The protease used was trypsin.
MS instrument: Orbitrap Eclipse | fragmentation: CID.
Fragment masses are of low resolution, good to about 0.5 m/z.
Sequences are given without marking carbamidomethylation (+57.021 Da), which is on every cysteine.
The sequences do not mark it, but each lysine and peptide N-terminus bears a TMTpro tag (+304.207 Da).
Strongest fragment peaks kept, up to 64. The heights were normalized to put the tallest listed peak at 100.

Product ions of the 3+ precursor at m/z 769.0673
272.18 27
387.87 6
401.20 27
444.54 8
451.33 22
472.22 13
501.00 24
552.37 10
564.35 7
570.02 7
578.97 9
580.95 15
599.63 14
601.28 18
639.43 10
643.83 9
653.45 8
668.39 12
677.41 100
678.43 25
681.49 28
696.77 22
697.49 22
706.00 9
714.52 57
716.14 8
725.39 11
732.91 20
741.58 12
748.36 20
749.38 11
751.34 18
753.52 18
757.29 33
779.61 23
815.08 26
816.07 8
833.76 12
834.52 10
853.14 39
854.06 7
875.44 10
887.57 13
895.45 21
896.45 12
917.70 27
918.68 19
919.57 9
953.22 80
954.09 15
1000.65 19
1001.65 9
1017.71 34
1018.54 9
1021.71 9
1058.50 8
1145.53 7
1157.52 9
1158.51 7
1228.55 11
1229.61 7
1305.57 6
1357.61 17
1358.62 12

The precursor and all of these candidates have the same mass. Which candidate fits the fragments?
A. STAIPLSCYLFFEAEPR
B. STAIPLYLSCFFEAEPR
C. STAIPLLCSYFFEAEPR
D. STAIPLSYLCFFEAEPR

Chosen: C (STAIPLLCSYFFEAEPR). Matched b and y ions stand at 10 for A, 10 for B, 15 for C and 10 for D.

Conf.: 0.99
Annotated peaks:
| m/z | ion |
|---|---|
| 677.41 | b4 |
| 953.22 | b14++ |
| 853.14 | b12++ |
| 1017.71 | b15++ |
| 917.70 | b13++ |
| 272.18 | y2 |
| 401.20 | y3 |
| 815.08 | y13++ |
| 678.43 | b4 M+1 |
| 501.00 | b7++ |
| 779.61 | b11++ |
| 895.45 | y7 |
| 748.36 | y6 |
| 1000.65 | b7 |
| 601.28 | y5 |
| 580.95 | b8++ |
| 887.57 | b6 |
| 472.22 | y4 |
| 896.45 | y7 M+1 |
| 749.38 | y6 M+1 |
| 706.00 | b10++ |
| 1001.65 | b7 M+1 |
| 653.45 | y10++ |
| 1058.50 | y8 |
| 564.35 | b3 |
| 1145.53 | y9 |
| 1305.57 | y10 |
| 387.87 | b5++ |